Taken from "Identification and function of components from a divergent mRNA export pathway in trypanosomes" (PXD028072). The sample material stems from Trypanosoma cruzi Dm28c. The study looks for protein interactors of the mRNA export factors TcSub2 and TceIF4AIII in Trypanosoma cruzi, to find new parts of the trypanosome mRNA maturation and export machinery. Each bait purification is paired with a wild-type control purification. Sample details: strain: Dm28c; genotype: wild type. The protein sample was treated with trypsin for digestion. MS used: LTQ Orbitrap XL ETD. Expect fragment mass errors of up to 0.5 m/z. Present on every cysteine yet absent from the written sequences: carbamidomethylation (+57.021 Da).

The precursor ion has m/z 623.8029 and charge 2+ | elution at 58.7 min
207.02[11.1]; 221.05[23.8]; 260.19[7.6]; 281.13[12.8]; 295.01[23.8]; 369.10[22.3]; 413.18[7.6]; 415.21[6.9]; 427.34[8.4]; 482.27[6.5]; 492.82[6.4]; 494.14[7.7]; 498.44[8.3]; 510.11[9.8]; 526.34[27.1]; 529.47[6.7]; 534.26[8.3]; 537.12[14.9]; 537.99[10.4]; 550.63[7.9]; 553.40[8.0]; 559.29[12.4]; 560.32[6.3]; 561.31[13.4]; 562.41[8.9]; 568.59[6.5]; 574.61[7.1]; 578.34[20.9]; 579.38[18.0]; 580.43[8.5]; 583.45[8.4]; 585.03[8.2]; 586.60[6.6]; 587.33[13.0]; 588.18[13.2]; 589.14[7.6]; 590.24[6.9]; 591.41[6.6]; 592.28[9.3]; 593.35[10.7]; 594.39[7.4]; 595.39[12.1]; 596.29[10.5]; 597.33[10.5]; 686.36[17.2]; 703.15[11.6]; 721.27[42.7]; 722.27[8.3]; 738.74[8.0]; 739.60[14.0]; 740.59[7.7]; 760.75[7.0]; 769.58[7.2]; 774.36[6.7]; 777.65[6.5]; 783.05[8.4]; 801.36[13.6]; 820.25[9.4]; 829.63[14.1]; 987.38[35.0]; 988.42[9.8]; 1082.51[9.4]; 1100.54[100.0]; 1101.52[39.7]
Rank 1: IALEVCDDALQ [99%]
PTMs: only the fixed ones
Error: +0.1 ppm
Share of listed intensity explained: 40%
Backbone bonds with an ion: 6 of 10
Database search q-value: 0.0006
Protein match: Acyl-CoA dehydrogenase (TCDM_08205, V5BCS4)
Location: 513-523
Protein's organism: Trypanosoma cruzi
Order taken from the database: I1-E4, D8-A9
Annotated peaks:
* 260.19 = y2
* 561.31 = y5
* 721.27 = y6
* 820.25 = y7
* 427.34 = b4
* 526.34 = b5
* 686.36 = b6
* 801.36 = b7
* 987.38 = b9
* 1100.54 = b10
* 1082.51 = b10-18
* 722.27 = y6 M+1
* 988.42 = b9 M+1
* 1101.52 = b10 M+1